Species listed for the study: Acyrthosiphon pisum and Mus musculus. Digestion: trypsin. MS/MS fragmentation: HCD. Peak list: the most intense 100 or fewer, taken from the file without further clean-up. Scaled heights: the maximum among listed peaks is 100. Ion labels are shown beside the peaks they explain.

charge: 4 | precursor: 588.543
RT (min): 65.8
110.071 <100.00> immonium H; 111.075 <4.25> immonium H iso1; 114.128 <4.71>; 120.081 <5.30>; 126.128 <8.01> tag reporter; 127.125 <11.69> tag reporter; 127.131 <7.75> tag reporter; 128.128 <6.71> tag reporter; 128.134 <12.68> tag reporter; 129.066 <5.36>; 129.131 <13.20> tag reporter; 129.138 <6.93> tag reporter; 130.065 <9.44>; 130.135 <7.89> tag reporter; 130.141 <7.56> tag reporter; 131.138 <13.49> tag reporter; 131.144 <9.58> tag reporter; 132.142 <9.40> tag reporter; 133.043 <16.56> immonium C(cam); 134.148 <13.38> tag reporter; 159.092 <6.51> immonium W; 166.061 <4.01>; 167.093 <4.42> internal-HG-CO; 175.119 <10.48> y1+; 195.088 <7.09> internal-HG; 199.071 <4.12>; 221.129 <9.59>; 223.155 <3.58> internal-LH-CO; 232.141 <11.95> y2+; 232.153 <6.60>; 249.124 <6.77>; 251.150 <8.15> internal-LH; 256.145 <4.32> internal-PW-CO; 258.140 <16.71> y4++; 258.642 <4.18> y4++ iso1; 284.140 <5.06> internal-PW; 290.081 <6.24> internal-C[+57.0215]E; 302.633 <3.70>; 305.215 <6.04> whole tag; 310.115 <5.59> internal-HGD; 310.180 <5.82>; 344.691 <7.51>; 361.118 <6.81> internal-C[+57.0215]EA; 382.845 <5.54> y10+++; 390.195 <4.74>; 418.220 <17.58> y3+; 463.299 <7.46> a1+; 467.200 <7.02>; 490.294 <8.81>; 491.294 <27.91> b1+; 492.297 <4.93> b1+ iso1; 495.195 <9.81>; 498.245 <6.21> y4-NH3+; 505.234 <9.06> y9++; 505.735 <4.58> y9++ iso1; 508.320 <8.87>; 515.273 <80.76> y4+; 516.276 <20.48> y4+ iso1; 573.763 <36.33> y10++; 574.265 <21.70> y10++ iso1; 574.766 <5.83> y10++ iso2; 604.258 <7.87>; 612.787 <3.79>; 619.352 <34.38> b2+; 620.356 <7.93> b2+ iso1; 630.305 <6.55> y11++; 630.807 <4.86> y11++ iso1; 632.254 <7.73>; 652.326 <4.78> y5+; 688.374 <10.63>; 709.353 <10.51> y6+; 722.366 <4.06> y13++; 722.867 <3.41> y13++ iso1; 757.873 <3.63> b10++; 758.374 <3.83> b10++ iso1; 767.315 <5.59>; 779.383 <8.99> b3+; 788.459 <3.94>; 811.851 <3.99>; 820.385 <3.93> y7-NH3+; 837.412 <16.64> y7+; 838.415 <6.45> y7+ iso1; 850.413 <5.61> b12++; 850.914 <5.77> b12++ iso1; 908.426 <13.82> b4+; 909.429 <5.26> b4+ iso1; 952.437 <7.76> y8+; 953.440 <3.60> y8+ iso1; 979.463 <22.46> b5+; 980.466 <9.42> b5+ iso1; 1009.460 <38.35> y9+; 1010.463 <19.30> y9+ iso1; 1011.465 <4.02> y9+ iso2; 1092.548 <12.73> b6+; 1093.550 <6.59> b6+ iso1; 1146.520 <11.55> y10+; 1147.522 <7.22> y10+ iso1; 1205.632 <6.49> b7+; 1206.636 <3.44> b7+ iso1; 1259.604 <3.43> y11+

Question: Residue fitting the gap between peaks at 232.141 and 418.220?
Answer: A residue mass of 186.079, that of tryptophan (W), matches the observed gap of 186.079.

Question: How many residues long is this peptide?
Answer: 17 amino acid residues.

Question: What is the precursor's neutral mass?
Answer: It is 2350.143 Da, since (m/z − 1.00728) × 4 gives that value.

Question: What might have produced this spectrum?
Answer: {"[+304.2071]-WQC[+57.0215]EALLHGDQGHPWGR": "very strong, 99%"}

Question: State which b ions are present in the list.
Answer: b1, b2, b3, b4, b5, b6, b7, b10 and b12.